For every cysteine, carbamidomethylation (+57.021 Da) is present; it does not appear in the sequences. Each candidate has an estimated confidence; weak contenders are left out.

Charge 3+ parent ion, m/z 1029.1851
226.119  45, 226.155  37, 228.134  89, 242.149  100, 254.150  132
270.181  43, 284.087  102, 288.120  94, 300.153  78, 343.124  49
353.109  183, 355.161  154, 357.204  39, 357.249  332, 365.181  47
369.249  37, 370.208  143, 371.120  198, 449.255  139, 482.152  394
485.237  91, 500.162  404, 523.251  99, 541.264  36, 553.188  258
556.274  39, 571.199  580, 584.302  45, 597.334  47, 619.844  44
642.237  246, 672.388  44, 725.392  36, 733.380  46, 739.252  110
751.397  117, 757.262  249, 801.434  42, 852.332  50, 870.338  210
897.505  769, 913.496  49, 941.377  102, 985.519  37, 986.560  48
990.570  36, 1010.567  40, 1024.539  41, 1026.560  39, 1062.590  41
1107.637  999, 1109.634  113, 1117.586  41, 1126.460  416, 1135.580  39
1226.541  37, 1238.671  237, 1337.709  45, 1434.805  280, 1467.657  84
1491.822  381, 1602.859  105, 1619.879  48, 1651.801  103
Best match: [Gln->pyro-Glu]-QGDSEAADLANAVQLQGPVMPIPQESVPIK - near certain
PTMs: cyclisation to pyroglutamate on the N-terminus
Theoretical neutral mass: 3084.5438 Da
Matched intensity: 84%
Bonds covered: 17 of 29
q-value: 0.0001
What each peak is:
ion	m/z
y3+	357.249
y6+	672.388
y8+	897.505
y8++	449.255
y10+	1107.637
y11+	1238.671
y11++	619.844
y13+	1434.805
y14+	1491.822
y15+	1619.879
b3+	284.087
b4+	371.120
b5+	500.162
b6+	571.199
b7+	642.237
b8+	757.262
b9+	870.338
b10+	941.377
b12+	1126.460
y15-NH3+	1602.859
y15-H2O++	801.434
b4-H2O+	353.109
b5-H2O+	482.152
b6-H2O+	553.188
b8-H2O+	739.252
b9-H2O+	852.332
a4+	343.124
internal PQ	226.119
internal VQ	228.134
internal QL	242.149
internal GPV	254.150
internal SEA	288.120
internal ADL	300.153
internal PQE	355.161
internal QLQ	370.208
internal PQESV	541.264

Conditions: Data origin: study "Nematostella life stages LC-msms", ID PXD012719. The biological material was derived from Nematostella vectensis. Protease used: trypsin. The instrument was Q Exactive, and the fragmentation method was HCD.